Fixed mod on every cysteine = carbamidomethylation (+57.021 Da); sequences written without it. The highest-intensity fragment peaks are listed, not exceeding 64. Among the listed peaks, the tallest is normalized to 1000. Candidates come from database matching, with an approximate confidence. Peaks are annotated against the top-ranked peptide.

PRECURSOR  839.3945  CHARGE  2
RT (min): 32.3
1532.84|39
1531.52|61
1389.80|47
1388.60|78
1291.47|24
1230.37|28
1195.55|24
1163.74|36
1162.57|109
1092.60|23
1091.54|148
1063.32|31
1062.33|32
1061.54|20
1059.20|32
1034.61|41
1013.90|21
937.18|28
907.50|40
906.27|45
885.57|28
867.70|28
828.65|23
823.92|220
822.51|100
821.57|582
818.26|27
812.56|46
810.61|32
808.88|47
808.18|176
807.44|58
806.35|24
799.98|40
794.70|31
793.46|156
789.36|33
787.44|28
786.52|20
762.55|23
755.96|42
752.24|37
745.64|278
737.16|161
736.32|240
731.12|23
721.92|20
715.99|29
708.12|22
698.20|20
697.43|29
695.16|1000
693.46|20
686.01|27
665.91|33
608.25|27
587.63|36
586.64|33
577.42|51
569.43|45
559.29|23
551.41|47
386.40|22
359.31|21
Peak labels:
577.42	y5
793.46	y7
1034.61	y9
1091.54	y10
1162.57	y11
1291.47	y12
1388.60	y13
695.16	y13 2+
745.64	y14 2+
885.57	b9
1230.37	b12
1531.52	b15
736.32	y14-H2O 2+
569.43	b6-H2O
359.31	a4
1092.60	y10 13C
1163.74	y11 13C
Proposed sequence: TSTPEAGQLSEEEATK
Estimated probability: 0.99
Modifications: none
Calculated mass: 1676.7741 Da
Mass error: +0.2 ppm
Protein match: Putative DEAD-box RNA helicase HEL64 (HEL64, Q26696)
Protein positions: 66-81
Taxon: Trypanosoma brucei
Measured neutral mass: 1676.774 Da

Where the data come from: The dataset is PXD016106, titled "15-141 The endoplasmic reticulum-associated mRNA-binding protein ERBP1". Sampled organism(s): Trypanosoma brucei. Sample details: material: bloodstream-form cells, affinity-purified protein complexes; extract: tandem affinity purification eluate. Cleaved with trypsin. Which instrument and fragmentation? LTQ Orbitrap and CID. Fragment m/z values are accurate only to about 0.5.